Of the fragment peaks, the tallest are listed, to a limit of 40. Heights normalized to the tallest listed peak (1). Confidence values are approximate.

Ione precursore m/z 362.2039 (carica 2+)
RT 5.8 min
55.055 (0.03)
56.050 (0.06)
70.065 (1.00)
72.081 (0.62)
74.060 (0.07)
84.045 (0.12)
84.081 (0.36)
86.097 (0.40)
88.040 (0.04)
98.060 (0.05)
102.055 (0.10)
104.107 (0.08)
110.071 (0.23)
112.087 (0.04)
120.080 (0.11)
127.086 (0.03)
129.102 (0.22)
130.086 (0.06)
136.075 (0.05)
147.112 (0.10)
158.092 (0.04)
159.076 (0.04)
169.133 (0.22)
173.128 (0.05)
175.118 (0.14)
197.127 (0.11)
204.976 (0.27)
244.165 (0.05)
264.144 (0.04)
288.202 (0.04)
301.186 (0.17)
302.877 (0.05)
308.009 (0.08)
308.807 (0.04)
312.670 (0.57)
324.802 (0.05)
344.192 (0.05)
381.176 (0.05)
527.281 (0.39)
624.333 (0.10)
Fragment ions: 147.11 [y1] | 244.17 [y2] | 301.19 [y3] | 527.28 [y5] | 264.14 [y5++] | 624.33 [y6] | 312.67 [y6++] | 197.13 [b2] | 129.10 [y1-H2O] | 130.09 [y1-NH3] | 169.13 [a2] | 381.18 [PPEG internal] | 70.07 [P immonium] | 72.08 [V immonium] | 84.05 [E-H2O immonium] | 84.08 [K-NH3 immonium] | 102.06 [E immonium]
Top candidate: VPPEGPK
Certainty: very strong
Not ruled out: none close
Monoisotopic mass: 722.3963 Da
Error: -4.2 ppm
Explained intensity: 68%
Bond coverage: 5 of 6
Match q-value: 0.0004
Precursor neutral mass: 722.393 Da
Residues whose order the peaks leave open: P3-E4

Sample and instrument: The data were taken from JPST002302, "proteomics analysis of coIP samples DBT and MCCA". The sample analysed here came from Mus musculus. Sample details: genotype: wild type; treatment: anti-MCCA antibody pull-down. The digest was prepared with trypsin. The spectra come from Q Exactive, and fragmentation was by HCD.